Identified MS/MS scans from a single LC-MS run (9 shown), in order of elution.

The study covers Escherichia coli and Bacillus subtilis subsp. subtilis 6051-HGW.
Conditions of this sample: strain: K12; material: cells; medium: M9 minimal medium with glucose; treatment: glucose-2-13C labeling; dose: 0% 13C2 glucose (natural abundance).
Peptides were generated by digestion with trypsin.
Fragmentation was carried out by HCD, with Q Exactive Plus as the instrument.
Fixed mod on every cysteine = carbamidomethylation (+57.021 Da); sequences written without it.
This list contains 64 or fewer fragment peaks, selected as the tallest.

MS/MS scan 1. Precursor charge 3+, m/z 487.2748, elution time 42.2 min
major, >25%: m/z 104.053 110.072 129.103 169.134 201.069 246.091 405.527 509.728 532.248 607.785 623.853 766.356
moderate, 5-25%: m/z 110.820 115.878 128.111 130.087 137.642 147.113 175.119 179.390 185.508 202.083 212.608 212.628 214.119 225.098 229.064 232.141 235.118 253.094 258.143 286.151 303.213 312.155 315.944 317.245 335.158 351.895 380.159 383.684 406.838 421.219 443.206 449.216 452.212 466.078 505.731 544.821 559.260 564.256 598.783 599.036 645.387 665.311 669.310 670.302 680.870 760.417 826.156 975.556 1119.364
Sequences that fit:
- VNSALSKDEQIKK [90%]
Fragment annotation: 129.103 y1-18; 623.853 y11(2+); 680.870 y12(2+); 544.821 y9(2+); 975.556 y8; 645.387 y5; 760.417 y6; 214.119 b2; 147.113 y1; 130.087 y1-17

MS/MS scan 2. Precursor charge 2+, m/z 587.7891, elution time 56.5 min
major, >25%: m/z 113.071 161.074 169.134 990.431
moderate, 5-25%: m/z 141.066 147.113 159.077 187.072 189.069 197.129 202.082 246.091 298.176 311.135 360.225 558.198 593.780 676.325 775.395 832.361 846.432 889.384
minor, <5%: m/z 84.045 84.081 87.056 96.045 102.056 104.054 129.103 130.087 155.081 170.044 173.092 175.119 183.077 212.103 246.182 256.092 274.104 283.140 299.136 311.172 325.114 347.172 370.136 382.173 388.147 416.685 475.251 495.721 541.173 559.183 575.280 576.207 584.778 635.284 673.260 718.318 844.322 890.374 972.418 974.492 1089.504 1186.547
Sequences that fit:
- EAGAAVTLDGDR [90%]
Fragment annotation: 676.325 y6; 311.135 b4-18; 775.395 y7; 846.432 y8; 347.172 y3; 382.173 b5-18; 183.077 b2-18; 175.119 y1; 575.280 y5; 173.092 a2; 974.492 y10; 84.045 imm. E-18; 102.056 a1

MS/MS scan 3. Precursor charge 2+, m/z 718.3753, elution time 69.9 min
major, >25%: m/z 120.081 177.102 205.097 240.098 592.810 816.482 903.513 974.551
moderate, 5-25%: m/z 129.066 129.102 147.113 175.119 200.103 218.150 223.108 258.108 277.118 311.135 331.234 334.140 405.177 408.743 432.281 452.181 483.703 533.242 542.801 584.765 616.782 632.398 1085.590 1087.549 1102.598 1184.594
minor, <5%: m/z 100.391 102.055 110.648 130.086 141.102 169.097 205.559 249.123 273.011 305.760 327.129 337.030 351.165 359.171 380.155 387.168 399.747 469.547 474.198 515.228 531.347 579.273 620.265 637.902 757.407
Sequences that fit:
- GFEQASPSTVTLAK [99%]
Fragment annotation: 903.513 y9; 816.482 y8; 177.102 a2; 974.551 y10; 120.081 imm. F; 205.097 b2; 240.098 internal-EQ-18; 258.108 internal-EQ; 432.281 y4; 334.140 b3; 147.113 y1; 542.801 y11-18(2+); 218.150 y2; 129.102 y1-18; 1085.590 y11-17; 200.103 internal-QA; 331.234 y3; 405.177 internal-FEQ; 408.743 y8(2+); 277.118 internal-FE; 632.398 y6; 620.265 b6; 102.055 imm. E; 531.347 y5; 515.228 b5-18; 130.086 y1-17; 249.123 internal-FE-28; 387.168 internal-FEQ-18

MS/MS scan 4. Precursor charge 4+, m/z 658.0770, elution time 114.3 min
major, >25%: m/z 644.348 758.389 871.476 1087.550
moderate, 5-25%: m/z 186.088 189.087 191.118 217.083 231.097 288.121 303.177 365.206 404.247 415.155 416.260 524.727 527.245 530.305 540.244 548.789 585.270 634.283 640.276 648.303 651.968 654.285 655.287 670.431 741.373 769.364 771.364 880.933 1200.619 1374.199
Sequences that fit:
- NANDGISVAQTTEGALSEINNNLQR [99%]
Fragment annotation: 758.389 y6; 871.476 y7; 1087.550 y9; 644.348 y5; 303.177 y2; 741.373 y6-17; 416.260 y3; 1200.619 y10; 186.088 b2; 585.270 b6; 415.155 b4; 189.087 internal-SE-28; 530.305 y4; 771.364 b8; 217.083 internal-SE; 654.285 b7-18; 231.097 internal-TE; 288.121 internal-TEG

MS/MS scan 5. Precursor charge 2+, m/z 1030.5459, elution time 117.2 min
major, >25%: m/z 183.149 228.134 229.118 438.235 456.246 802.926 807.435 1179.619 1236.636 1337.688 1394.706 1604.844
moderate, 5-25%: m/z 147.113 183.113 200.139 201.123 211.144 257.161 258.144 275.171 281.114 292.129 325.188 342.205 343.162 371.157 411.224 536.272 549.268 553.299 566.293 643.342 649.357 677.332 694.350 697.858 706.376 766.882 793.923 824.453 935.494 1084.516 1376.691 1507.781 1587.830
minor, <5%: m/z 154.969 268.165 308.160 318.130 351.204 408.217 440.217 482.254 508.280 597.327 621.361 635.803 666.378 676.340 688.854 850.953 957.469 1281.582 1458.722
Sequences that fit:
- LDLNPIGTGPFQLQQYQK [99%]
Fragment annotation: 1394.706 y12; 1604.844 y14; 1236.636 y10; 802.926 y14(2+); 1179.619 y9; 229.118 b2; 456.246 b4; 228.134 internal-LN; 183.149 internal-PI-28; 438.235 y3; 1337.688 y11; 807.435 y6; 553.299 b5; 694.350 y5; 536.272 b5-17; 566.293 y4; 649.357 b6-17; 342.205 b3; 343.162 internal-DLN; 325.188 internal-LNP; 793.923 y14-18(2+); 201.123 a2; 275.171 y2; 258.144 y2-17; 706.376 b7-17; 1376.691 y12-18; 1587.830 y14-17; 200.139 internal-LN-28; 1507.781 y13; 935.494 y7; 147.113 y1; 257.161 y2-18; 292.129 internal-QY; 824.453 b8; 697.858 y12(2+); 211.144 internal-PI; 677.332 y5-17; 549.268 y4-17; 268.165 internal-PIG; 440.217 internal-DLNP; 666.378 b6; 688.854 y12-18(2+)

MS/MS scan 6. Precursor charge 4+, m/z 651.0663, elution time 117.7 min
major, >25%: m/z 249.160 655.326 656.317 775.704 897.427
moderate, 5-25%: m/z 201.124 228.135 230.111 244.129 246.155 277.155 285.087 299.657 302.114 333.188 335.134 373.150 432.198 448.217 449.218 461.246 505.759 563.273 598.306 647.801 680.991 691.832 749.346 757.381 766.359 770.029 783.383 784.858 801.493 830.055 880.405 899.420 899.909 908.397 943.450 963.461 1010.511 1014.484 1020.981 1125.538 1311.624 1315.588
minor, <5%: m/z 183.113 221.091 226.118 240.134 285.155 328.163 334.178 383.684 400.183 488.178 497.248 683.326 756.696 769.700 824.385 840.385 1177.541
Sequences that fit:
- LYGNLDKTQADAWDINQGHQSAR [99%]
Fragment annotation: 249.160 a2; 655.326 y6; 775.704 y21(3+); 897.427 y8; 656.317 y11(2+); 1125.538 y10; 461.246 y4; 505.759 y9(2+); 277.155 b2; 783.383 y7; 563.273 y10(2+); 1010.511 y9; 333.188 y3; 899.420 y16(2+); 830.055 y22(3+); 784.858 y14(2+); 449.218 y8(2+); 598.306 y5; 749.346 y13(2+); 691.832 y12(2+); 302.114 internal-WD; 647.801 y11-17(2+); 1311.624 y11; 335.134 internal-YGN; 680.991 y18(3+); 880.405 y8-17; 299.657 y5(2+); 246.155 y2; 1020.981 y18(2+); 448.217 b4; 373.150 internal-DAW; 244.129 internal-DK; 963.461 y17(2+); 766.359 y7-17; 228.135 internal-NL; 328.163 y6(2+); 334.178 b3; 840.385 y15-17(2+); 383.684 y7-17(2+); 497.248 y9-17(2+); 683.326 y12-17(2+); 285.155 internal-GNL; 400.183 internal-GNLD; 756.696 y20(3+); 488.178 internal-DAWD; 221.091 internal-YG

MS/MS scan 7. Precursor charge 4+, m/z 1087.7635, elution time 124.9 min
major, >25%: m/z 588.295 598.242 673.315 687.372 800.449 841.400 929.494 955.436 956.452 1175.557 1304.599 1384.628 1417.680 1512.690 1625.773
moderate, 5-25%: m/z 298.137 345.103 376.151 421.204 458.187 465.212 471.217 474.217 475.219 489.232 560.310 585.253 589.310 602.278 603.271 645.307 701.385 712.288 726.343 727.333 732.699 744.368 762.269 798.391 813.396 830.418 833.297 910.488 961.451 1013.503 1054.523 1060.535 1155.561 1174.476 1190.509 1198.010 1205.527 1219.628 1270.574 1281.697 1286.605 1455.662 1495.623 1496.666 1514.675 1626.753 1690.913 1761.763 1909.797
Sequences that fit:
- VPYDIVLEMDEINDDFADTDTVLVIGANDTVNPAAQDDPK [99%]
Fragment annotation: 841.400 y8; 955.436 y9; 1512.690 y15; 929.494 b8; 1304.599 b11; 588.295 b5; 687.372 b6; 800.449 b7; 598.242 internal-PAAQDD; 1625.773 y16; 1384.628 y13; 1175.557 b10; 1417.680 b12; 673.315 y6; 602.278 y5; 701.385 internal-PYDIVL; 1060.535 b9; 489.232 internal-PYDI; 475.219 b4; 1455.662 y14; 376.151 internal-PYD; 1054.523 y10; 1761.763 b15; 345.103 internal-NDD; 1270.574 y12; 1286.605 b11-18; 458.187 internal-INDD; 474.217 y4; 1155.561 y11; 813.396 y16(2+); 585.253 y5-17; 727.333 y7-17; 726.343 y7-18; 421.204 y8(2+)

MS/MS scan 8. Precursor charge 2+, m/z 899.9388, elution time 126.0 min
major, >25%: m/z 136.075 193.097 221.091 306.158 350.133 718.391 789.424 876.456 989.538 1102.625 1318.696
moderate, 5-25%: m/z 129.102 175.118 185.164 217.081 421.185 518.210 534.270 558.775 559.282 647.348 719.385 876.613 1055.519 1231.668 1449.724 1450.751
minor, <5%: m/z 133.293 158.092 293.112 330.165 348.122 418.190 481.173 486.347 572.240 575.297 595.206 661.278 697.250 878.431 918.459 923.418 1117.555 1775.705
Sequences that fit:
- GYEMSELLSAALLDMR [99%]
Fragment annotation: 876.456 y8; 306.158 y2; 989.538 y9; 193.097 a2; 1102.625 y10; 1318.696 y12; 789.424 y7; 221.091 b2; 350.133 b3; 136.075 imm. Y; 718.391 y6; 647.348 y5; 421.185 y3; 1231.668 y11; 175.118 y1; 534.270 y4; 1449.724 y13; 217.081 internal-SE; 697.250 b6; 923.418 b8; 481.173 b4; 330.165 internal-SEL; 348.122 internal-EMS; 293.112 internal-YE; 158.092 y1-17

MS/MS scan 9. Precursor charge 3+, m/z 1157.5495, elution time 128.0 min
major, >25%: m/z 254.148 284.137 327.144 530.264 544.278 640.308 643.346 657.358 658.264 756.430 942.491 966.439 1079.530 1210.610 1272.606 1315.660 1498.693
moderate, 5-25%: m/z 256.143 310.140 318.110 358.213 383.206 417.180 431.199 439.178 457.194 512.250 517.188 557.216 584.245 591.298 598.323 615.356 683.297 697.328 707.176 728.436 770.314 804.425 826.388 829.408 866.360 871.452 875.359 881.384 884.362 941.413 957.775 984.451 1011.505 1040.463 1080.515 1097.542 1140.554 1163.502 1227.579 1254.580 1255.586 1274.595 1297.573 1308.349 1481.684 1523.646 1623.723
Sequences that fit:
- VGEMLLIDASENPEPETESNPWVEQWGTLLS [90%]
Fragment annotation: 643.346 b6; 1272.606 b12; 756.430 b7; 530.264 b5; 658.264 internal-PETESN; 942.491 b9; 1498.693 b14; 1315.660 y11; 640.308 internal-PWVEQ; 1140.554 b11-18; 512.250 b5-18; 417.180 b4; 318.110 internal-GEM; 871.452 b8; 1255.586 b12-17; 1481.684 b14-17; 457.194 internal-EPET; 1254.580 b12-18; 728.436 a7; 826.388 internal-PWVEQW; 383.206 internal-PWV; 358.213 internal-MLL; 1011.505 b10-18; 804.425 y7